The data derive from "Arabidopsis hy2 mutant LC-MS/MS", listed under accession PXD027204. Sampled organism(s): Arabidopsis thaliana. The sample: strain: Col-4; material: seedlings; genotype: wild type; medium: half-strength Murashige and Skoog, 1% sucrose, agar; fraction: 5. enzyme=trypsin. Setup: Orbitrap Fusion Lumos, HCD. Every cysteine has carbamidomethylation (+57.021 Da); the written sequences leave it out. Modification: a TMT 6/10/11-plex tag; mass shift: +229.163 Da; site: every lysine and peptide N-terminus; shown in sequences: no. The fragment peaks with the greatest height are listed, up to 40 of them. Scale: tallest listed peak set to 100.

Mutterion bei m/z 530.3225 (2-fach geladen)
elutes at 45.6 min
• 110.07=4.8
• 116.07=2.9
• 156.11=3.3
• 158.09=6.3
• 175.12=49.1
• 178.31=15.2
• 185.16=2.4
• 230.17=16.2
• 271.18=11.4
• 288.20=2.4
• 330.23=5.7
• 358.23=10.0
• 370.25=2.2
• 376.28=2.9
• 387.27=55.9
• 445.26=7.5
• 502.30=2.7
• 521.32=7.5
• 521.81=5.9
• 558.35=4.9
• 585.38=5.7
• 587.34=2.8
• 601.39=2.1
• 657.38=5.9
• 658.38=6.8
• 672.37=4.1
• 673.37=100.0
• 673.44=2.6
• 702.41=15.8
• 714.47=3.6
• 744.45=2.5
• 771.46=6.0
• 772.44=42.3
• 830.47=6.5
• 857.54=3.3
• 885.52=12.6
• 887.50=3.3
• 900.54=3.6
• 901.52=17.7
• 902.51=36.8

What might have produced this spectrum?
QSLDVLR 99%

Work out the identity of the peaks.
b4 (673.37), y3 (387.27), y1 (175.12), b5 (772.44), intact tag (230.17), y6 (702.41), b6 (885.52), y2-NH3 (271.18), b1 (358.23), prec-H2O²⁺ (521.32), b2 (445.26), y1-NH3 (158.09), prec-NH3²⁺ (521.81), a1 (330.23), b3 (558.35), a6 (857.54), y4 (502.30), a5 (744.45), y2 (288.20), y3-NH3 (370.25)

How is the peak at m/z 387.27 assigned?
The signal at m/z 387.27 is annotated y3: the last 3 residues (VLR), charge 1+.

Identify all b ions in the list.
b1, b2, b3, b4, b5 and b6.